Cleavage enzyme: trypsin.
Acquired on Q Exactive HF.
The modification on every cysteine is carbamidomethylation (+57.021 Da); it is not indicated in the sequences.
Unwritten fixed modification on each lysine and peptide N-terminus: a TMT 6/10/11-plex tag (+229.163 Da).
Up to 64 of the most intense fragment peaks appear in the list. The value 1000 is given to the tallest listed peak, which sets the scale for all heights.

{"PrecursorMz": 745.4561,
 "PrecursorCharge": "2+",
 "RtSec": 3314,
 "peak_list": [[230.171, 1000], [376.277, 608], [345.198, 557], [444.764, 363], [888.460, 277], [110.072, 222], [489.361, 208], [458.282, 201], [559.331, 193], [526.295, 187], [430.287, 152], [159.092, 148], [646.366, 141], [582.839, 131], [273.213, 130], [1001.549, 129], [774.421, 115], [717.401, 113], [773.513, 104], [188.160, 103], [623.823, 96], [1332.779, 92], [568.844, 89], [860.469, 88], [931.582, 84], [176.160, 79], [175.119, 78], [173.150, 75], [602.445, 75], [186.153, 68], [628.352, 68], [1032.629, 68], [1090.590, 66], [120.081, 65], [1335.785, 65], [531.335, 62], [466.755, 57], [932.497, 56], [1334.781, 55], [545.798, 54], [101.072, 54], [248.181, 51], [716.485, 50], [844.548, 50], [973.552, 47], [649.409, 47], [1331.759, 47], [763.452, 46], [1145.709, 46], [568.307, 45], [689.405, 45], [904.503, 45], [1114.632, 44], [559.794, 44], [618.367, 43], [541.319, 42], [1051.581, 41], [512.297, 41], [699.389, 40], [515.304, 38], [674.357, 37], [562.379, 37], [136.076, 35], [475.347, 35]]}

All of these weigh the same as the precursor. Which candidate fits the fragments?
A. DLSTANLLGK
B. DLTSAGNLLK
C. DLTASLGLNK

DLTSAGNLLK, choice B.

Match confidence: firm, 99%
Marked peaks: 230.171 [tag ion] | 376.277 [y1] | 345.198 [b1] | 888.460 [b7] | 489.361 [y2] | 458.282 [b2] | 559.331 [b3] | 430.287 [a2] | 646.366 [b4] | 1001.549 [b8] | 774.421 [b6] | 717.401 [b5] | 773.513 [y5] | 860.469 [a7] | 931.582 [y7] | 602.445 [y3] | 628.352 [b4-H2O] | 1032.629 [y8] | 531.335 [a3] | 716.485 [y4] | 844.548 [y6] | 973.552 [a8] | 1145.709 [y9] | 689.405 [a5] | 1114.632 [b9] | 618.367 [a4] | 541.319 [b3-H2O] | 699.389 [b5-H2O]